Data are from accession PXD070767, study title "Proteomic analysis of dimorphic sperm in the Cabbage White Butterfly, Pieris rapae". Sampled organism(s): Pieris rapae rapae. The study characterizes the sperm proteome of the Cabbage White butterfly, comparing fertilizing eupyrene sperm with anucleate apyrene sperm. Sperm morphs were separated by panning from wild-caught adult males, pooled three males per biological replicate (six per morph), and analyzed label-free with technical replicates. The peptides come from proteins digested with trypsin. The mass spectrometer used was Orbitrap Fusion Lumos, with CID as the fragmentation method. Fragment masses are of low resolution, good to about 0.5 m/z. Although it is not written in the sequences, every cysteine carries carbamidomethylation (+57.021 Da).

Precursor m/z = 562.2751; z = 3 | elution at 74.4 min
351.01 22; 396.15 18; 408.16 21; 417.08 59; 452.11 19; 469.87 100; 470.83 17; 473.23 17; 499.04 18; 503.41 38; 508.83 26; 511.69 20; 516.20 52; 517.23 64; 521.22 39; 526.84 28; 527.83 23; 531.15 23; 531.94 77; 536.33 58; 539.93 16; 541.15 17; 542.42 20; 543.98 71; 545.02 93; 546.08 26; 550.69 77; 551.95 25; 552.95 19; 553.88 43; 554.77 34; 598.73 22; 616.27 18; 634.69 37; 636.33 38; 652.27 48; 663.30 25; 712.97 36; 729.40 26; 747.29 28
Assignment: INSVYGIDCFVNQR
Estimated confidence: almost certain
Modifications: only the fixed ones | Chemical formula: C73H113N21O23S | Theoretical neutral mass: 1683.8039 Da | Error: -0.2 ppm | Share of listed intensity explained: 29% | From protein: Metalloendopeptidase (PMACD_LOCUS12903, A0A821WAM8) | Location: 104-117 | Neutral mass: 1683.803 Da | Residues the ladder does not order: I1-N2, S3-V4, Y5-I7, D8-C9, N12-R14
Identified fragments:
mz,ion
469.87,y7^2
417.08,y3
516.20,y4
636.33,y10^2
634.69,b11^2
747.29,b7
729.40,y12^2
663.30,y5
511.69,b9^2
396.15,b4-H2O
616.27,b6-H2O